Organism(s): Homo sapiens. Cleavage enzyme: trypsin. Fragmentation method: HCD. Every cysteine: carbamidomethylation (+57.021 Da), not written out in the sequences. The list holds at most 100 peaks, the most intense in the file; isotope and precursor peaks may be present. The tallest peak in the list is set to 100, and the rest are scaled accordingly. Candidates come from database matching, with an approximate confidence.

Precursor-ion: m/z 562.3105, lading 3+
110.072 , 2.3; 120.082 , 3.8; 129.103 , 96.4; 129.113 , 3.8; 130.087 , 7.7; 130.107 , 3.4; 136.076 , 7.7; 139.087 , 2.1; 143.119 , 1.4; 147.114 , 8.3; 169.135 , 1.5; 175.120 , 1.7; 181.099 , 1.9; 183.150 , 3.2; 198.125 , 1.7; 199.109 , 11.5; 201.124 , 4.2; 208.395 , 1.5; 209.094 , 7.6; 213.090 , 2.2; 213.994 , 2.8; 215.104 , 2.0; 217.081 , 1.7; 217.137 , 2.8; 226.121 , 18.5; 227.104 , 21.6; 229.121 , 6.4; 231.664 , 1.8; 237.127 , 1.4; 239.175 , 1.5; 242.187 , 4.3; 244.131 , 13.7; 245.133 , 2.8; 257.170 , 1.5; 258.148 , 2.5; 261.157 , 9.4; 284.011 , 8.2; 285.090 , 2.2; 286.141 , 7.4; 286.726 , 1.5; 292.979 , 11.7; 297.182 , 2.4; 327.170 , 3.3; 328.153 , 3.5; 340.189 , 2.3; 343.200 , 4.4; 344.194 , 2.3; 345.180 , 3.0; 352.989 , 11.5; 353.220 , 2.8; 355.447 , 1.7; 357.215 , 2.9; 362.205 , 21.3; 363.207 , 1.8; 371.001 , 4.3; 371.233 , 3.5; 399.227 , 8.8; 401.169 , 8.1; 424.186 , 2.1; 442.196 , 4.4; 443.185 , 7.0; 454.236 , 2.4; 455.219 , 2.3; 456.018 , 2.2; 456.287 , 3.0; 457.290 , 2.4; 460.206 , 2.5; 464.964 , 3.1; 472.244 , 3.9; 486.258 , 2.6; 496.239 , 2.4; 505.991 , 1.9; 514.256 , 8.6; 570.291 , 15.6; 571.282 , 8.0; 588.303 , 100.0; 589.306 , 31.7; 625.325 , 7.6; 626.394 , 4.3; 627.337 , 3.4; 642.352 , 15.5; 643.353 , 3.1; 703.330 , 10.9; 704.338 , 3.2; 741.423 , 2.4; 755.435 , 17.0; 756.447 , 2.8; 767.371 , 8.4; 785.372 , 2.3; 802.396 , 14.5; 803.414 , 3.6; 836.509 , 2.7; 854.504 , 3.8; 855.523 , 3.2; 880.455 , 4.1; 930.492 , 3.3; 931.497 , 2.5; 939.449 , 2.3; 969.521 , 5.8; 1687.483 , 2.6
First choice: KDLDGLIKVDPETNK
Match confidence: 99%
PTMs: none; Mass error: +3.2 ppm; Stretches of unproven order: K1-D2, G5-L6, P11-E12
Interpreted peaks: 129.103: y1-18 | 130.087: y1-17 | 130.107: y1-18 13C | 147.114: y1 | 201.124: DL-28 internal | 213.090: DP internal | 215.104: VD internal | 226.121: b2-18 | 227.104: b2-17 | 229.121: DL internal | 242.187: IK internal | 244.131: b2 | 245.133: b2 13C | 261.157: y2 | 286.141: y5-17^2 | 328.153: PET internal | 340.189: b3-17 | 343.200: KVD internal | 344.194: y3-18 | 345.180: y3-17 | 357.215: b3 | 362.205: y3 | 363.207: y3 13C | 399.227: LDGL internal | 401.169: DLDG internal | 442.196: PETN internal | 454.236: b4-18 | 455.219: b4-17 | 456.287: IKVD internal | 472.244: b4 | 570.291: y5-18 | 588.303: y5 | 589.306: y5 13C | 625.325: b6-17 | 642.352: b6 | 643.353: b6 13C | 703.330: y6 | 704.338: y6 13C | 755.435: b7 | 785.372: y7-17 | 802.396: y7 | 930.492: y8 | 931.497: y8 13C